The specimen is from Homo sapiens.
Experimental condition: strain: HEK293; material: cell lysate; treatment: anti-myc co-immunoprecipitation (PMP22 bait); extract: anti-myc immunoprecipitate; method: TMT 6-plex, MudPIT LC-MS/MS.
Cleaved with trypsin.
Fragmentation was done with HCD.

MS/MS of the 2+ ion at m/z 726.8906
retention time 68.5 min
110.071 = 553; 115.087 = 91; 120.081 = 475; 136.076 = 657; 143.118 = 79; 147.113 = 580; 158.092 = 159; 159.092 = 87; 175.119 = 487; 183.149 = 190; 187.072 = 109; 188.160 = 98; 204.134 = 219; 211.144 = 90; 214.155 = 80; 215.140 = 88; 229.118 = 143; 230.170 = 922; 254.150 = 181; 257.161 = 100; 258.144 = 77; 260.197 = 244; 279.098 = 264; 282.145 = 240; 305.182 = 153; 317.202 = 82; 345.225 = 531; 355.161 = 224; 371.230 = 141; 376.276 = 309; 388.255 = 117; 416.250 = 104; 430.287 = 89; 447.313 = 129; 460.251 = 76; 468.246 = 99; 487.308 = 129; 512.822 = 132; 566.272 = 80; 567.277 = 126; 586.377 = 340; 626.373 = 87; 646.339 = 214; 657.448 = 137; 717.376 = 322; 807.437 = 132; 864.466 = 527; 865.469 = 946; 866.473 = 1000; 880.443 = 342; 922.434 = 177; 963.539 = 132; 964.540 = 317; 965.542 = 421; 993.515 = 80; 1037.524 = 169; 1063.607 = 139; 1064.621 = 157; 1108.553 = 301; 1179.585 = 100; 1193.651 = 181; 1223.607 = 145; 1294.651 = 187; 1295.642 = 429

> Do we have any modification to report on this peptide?
Yes, it has a TMT 6/10/11-plex tag on the N-terminus.

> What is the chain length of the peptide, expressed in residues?
10 amino acid residues.

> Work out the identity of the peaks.
- y1, 175.119
- y3, 345.225
- y4, 460.251
- y7, 807.437
- y9, 1037.524
- b1, 416.250
- b3, 646.339
- b4, 717.376
- b5, 880.443
- b6, 993.515
- b7, 1108.553
- b8, 1179.585
- y1-NH3, 158.092
- y2-NH3, 257.161
- a1, 388.255
- imm Y, 136.076
- imm W, 159.092
- cleaved tag, 230.170

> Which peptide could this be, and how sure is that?
[+229.1629]-WTEAYIDAVR
Assignment confidence: 0.99
Next best: none in contention

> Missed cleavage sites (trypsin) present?
No.

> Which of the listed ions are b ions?
b1, b3, b4, b5, b6, b7 and b8.

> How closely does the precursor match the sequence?
Computed m/z 726.8879, giving +3.8 ppm error.